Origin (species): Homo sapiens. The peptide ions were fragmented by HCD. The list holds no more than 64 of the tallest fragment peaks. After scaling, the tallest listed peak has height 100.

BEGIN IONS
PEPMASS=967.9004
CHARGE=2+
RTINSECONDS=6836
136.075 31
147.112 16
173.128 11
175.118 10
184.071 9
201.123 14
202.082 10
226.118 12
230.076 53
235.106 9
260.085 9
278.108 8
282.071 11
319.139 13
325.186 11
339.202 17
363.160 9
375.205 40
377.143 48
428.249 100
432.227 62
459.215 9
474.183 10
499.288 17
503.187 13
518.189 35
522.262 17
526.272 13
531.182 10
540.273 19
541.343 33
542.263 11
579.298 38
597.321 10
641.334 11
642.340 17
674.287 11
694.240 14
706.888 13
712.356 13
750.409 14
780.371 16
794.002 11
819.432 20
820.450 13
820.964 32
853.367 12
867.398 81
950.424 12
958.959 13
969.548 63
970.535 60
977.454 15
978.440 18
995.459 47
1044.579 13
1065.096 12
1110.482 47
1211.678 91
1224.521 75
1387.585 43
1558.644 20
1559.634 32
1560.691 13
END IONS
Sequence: NDFGNYNN(deam)QSSNFGPMK
Confidence: 98%
PTMs: deamidation on N8; Error: -2.0 ppm; Bond coverage: 12 of 16; Measured neutral mass: 1933.786 Da
Annotated peaks: y1 = 147.112 | y3 = 375.205 | y4 = 432.227 | y5 = 579.298 | y7 = 780.371 | y8 = 867.398 | y9 = 995.459 | y10 = 1110.482 | y11 = 1224.521 | y12 = 1387.585 | y14 = 1558.644 | y15^2+ = 853.367 | b2 = 230.076 | b3 = 377.143 | y9-H2O = 977.454 | y9-NH3 = 978.440 | b5-NH3 = 531.182 | b6-NH3 = 694.240 | a2 = 202.082 | internal FGN = 319.139 | immonium Y = 136.075